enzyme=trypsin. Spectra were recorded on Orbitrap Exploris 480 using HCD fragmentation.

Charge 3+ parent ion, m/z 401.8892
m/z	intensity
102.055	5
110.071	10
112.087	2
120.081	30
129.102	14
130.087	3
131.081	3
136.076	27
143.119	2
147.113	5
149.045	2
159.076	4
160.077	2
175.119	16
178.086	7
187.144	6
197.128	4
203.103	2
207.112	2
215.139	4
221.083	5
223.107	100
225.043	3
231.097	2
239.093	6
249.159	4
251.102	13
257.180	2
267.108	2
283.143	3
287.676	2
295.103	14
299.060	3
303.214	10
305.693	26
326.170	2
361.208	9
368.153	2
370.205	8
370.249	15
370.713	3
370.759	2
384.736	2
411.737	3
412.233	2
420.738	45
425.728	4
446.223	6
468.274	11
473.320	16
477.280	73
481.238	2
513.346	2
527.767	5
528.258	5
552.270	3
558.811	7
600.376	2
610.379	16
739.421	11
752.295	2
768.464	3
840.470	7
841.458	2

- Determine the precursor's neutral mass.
  Using (m/z − 1.00728) × 3, the mass is 1202.646 Da.

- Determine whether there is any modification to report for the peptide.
  No, nothing to report.

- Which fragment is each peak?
  175.119 (y1); 303.214 (y2); 473.320 (y4); 610.379 (y5); 305.693 (y5^2+); 739.421 (y6); 840.470 (y7); 420.738 (y7^2+); 477.280 (y8^2+); 558.811 (y9^2+); 251.102 (b2); 361.208 (y6-18^2+); 411.737 (y7-18^2+); 468.274 (y8-18^2+); 223.107 (a2); 187.144 (internal LT-28); 197.128 (internal LT-18); 203.103 (internal TE-28); 215.139 (internal LT); 231.097 (internal TE); 267.108 (internal EH); 481.238 (internal LTEH); 102.055 (immonium E); 110.071 (immonium H); 112.087 (immonium R-17); 136.076 (immonium Y)

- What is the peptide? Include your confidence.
  1) SYLTEHAVKR [confident, 99%]

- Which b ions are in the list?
  b2.

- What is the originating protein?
  Pyridine nucleotide-disulfide oxidoreductase (EAJ06_16295, A0A4V1YV42, Bacteroides intestinalis), residues 142 to 151 (shared; other genes: 5).

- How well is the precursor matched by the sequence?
  The calculated value is m/z 401.8875, and the resulting error is +4.1 ppm.

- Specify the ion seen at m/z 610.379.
  m/z 610.379 is labelled y5, which refers to the last 5 residues (HAVKR), charge 1+.